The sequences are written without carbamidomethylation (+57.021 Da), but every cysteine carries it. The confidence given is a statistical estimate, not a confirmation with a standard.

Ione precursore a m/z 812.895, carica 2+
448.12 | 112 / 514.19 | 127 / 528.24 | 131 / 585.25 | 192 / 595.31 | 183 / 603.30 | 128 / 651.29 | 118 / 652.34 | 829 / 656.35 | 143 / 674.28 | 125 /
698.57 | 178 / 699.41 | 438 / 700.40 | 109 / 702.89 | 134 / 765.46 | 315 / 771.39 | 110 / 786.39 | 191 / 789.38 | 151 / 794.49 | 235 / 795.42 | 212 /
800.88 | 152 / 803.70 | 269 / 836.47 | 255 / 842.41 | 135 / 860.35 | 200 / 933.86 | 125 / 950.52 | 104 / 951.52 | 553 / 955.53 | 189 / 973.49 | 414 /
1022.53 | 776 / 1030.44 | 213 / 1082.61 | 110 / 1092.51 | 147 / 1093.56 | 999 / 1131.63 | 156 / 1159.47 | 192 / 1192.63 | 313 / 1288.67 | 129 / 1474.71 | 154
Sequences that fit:
  MATEVAADALGEEWK[+4.0251], probability 0.99
Chemical formula: C70H105[2H]4N17O25S
Share of listed intensity explained: 71%
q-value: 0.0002
Species: Homo sapiens
Neutral mass: 1623.775 Da
Annotated peaks: 514.19 = b5-H2O | 585.25 = b6-H2O | 595.31 = y4 | 603.30 = b6 | 652.34 = y5 | 656.35 = b7-H2O | 674.28 = b7 | 702.89 = y13-H2O++ | 765.46 = y6 | 771.39 = b8-H2O | 789.38 = b8 | 836.47 = y7 | 842.41 = b9-H2O | 860.35 = b9 | 951.52 = y8 | 955.53 = b10-H2O | 973.49 = b10 | 1022.53 = y9 | 1030.44 = b11 | 1093.56 = y10 | 1159.47 = b12 | 1192.63 = y11 | 1288.67 = b13 | 1474.71 = b14

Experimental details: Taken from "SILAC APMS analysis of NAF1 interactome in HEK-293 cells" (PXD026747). The sample under study is from Homo sapiens. Experimental condition: strain: Flp-In T-REx 293; material: cells; time: 3 h induction. The proteins were cleaved with trypsin. MS used: LTQ Orbitrap Elite. The fragment scans are low resolution (about ±0.5 m/z).